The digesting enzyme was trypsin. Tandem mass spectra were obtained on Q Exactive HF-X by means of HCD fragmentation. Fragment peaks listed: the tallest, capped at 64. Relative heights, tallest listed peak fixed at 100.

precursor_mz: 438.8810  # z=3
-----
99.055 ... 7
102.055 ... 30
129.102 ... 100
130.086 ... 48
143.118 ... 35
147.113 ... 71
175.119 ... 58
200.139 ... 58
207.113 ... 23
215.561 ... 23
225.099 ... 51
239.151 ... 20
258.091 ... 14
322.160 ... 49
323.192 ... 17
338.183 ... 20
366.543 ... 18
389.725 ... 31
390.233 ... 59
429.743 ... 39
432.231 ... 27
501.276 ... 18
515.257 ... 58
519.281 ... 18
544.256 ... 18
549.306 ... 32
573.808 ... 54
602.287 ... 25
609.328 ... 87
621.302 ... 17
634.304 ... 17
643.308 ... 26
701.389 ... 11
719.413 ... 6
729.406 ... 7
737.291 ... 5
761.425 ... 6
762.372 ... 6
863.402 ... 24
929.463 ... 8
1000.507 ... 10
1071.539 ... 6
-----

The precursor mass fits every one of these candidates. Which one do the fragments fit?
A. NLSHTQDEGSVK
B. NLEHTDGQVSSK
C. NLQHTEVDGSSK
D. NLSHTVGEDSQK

A
Matching the b and y ions to the spectrum gives 7 for A, 2 for B, 2 for C and 4 for D.

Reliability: 0.99
Assigned peaks:
m/z 147.113: y(1)
m/z 390.233: y(4)
m/z 519.281: y(5)
m/z 634.304: y(6)
m/z 762.372: y(7)
m/z 863.402: y(8)
m/z 544.256: y(10)++
m/z 129.102: y(1)-H2O
m/z 130.086: y(1)-NH3
m/z 501.276: y(5)-H2O
m/z 200.139: a(2)
m/z 338.183: internal-LSH
m/z 102.055: E immonium